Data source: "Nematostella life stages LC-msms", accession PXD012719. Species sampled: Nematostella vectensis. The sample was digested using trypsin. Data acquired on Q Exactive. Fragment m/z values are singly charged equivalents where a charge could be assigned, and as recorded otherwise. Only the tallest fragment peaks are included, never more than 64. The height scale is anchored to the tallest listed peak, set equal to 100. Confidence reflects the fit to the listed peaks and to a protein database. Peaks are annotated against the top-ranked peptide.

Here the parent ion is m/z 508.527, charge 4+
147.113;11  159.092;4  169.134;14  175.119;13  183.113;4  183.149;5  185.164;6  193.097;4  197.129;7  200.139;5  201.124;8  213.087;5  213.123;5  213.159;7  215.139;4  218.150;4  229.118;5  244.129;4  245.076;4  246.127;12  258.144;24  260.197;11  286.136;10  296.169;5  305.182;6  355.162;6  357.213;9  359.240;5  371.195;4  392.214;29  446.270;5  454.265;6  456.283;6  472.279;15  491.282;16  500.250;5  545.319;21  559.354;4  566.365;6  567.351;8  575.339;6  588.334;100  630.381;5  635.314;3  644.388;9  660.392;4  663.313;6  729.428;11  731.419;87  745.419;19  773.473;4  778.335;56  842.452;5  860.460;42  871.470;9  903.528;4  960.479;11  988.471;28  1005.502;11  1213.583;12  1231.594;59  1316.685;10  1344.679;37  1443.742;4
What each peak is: 147.113: y(1); 218.150: y(2); 305.182: y(3); 392.214: y(4); 491.282: y(5); 588.334: y(6); 500.250: b(4); 663.313: b(5); 778.335: b(6); 988.471: b(8); 1231.594: b(10); 1344.679: b(11); 1443.742: b(12); 200.139: y(2)-H2O; 201.124: y(2)-NH3; 1213.583: b(10)-H2O; 635.314: a(5); 960.479: a(8); 1316.685: a(11); 169.134: internal VP-CO; 185.164: internal LV-CO; 197.129: internal VP; 213.087: internal DP; 213.159: internal LV; 229.118: internal DL; 244.129: internal KD; 245.076: internal DE; 357.213: internal IKD; 454.265: internal DPIK; 456.283: internal KDLV; 567.351: internal PIKDL
Proposed peptide: VRDEYDPIKDLVPVSSAK [0.99]
Calculated monoisotopic mass: 2030.0684 Da; Order not fixed by the main ion series: V1-E4, P7-I8, K9-D10